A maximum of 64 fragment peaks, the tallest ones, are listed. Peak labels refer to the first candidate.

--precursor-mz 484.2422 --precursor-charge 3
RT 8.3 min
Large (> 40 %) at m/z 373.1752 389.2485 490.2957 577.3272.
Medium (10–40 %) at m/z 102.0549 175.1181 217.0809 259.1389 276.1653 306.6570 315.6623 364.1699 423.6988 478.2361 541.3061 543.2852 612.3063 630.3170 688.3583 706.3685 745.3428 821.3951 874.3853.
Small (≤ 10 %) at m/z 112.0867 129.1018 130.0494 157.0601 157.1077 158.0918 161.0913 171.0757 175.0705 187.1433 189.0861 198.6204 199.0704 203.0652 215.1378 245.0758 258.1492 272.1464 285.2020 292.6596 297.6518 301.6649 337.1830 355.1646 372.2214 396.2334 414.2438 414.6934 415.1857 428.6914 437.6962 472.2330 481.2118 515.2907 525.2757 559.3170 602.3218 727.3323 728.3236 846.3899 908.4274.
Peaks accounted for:
- immonium E, 102.0549
- immonium R-NH3, 112.0867
- y1-H2O, 157.1077
- y1-NH3, 158.0918
- internal-ST-CO, 161.0913
- internal-ST-H2O, 171.0757
- internal-SD-CO, 175.0705
- y1, 175.1181
- internal-TL-CO, 187.1433
- internal-ST, 189.0861
- b3-H2O^2+, 198.6204
- internal-ES-H2O, 199.0704
- internal-SD, 203.0652
- internal-TL, 215.1378
- internal-ES, 217.0809
- internal-DE, 245.0758
- y2-NH3, 259.1389
- b4^2+, 272.1464
- y2, 276.1653
- b2, 285.2020
- b5-H2O^2+, 306.6570
- b5^2+, 315.6623
- b6-H2O^2+, 364.1699
- y3-NH3, 372.2214
- b6^2+, 373.1752
- y3, 389.2485
- b3-H2O, 396.2334
- b3, 414.2438
- b7-H2O^2+, 428.6914
- b7^2+, 437.6962
- p-H2O^3+, 478.2361
- b8^2+, 481.2118
- y4, 490.2957
- a4, 515.2907
- b4-H2O, 525.2757
- b4, 543.2852
- y5-H2O, 559.3170
- y5, 577.3272
- a5, 602.3218
- b5-H2O, 612.3063
- b5, 630.3170
- y6-H2O, 688.3583
- y6, 706.3685
- b6-H2O, 727.3323
- b6-NH3, 728.3236
- b6, 745.3428
- y7, 821.3951
- a7, 846.3899
- b7, 874.3853
- y8, 908.4274
Top candidate: RKEESDESTLTR
Reliability: 99%
Modified residues: none | Molecular formula: C57H99N19O25 | Precursor error: -0.8 ppm | Intensity explained: 89% | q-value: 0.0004 | Order not fixed by the main ion series: R1-K2

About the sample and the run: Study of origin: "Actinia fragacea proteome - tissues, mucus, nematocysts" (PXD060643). Organism(s): Actinia fragacea. Experimental condition: extract: SDT buffer protein extract, trypsin digest. Cleavage enzyme: trypsin. Spectra from Q Exactive HF.